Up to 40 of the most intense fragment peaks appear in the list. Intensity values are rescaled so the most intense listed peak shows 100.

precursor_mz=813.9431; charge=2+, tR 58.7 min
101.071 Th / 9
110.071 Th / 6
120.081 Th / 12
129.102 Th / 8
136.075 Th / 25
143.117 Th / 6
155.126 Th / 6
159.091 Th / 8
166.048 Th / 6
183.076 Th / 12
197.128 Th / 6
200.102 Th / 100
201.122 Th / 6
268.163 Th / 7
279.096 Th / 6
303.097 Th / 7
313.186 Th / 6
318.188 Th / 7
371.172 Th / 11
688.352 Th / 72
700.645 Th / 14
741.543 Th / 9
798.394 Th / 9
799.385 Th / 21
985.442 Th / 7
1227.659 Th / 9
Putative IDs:
1. AQLSGLQLQPC[+57.0215]LYK[+8.0142] | 0.90
Share of listed intensity explained: 72%
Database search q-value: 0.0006
Source protein: Ribosomal RNA-processing protein 8 (RRP8, O43159)
Position in protein: 441-454
Protein's organism: Homo sapiens
Precursor neutral mass: 1625.872 Da
Peak annotations: 101.071 Imm-Q, 136.075 Imm-Y, 155.126 y1, 183.076 b2-NH3, 200.102 b2, 201.122 int LS, 313.186 b3, 318.188 y2, 371.172 int PC[+57.0215]L, 688.352 y5, 799.385 y6-NH3, 1227.659 y10

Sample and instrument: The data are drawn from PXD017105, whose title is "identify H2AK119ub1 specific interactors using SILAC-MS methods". The sample was taken from Homo sapiens. Conditions of this sample: strain: HEK293T; material: nuclear extract pull-down; extract: mononucleosome pull-down, in-gel digest; bait: H2AK119ub1 mononucleosome and unmodified H2A mononucleosome mixed. Digestion was done with trypsin. Precursors were fragmented using HCD; instrument: Q Exactive.